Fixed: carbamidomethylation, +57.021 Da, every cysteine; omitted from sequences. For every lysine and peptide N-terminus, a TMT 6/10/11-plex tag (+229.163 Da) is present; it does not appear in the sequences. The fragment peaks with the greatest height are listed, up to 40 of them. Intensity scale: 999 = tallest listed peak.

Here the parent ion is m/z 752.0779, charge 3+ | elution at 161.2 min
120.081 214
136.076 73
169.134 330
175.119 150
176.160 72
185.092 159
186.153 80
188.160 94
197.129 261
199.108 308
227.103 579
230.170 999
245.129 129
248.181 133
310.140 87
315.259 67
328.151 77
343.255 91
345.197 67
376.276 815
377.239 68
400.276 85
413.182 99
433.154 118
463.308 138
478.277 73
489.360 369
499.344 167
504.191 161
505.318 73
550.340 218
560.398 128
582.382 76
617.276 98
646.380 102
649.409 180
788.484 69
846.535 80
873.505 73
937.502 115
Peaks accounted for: 376.276 (y1 +K); 489.360 (y2 +L); 560.398 (y3 +A); 788.484 (y6 +GGN); 343.255 (b1 +I); 400.276 (b2 +G); 499.344 (b3 +V); 646.380 (b4 +M[+15.9949]); 937.502 (b7 +FGS); 582.382 (b4-CH4SO); 873.505 (b7-CH4SO); 315.259 (a1); 310.140 (PET-H2O internal); 328.151 (PET internal); 120.081 (immonium F); 230.170 (whole tag)
Suggested sequence: IGVM[+15.9949]FGSPETTTGGNALK, high, 99%
Molecular formula: C93[13C]8H166N22[15N]2O31S
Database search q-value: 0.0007
Precursor neutral mass: 2253.212 Da
Order taken from the database: F5-S7, P8-T12, G13-N15

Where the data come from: For digestion, trypsin was used. Instrument = Q Exactive HF; fragmentation = HCD.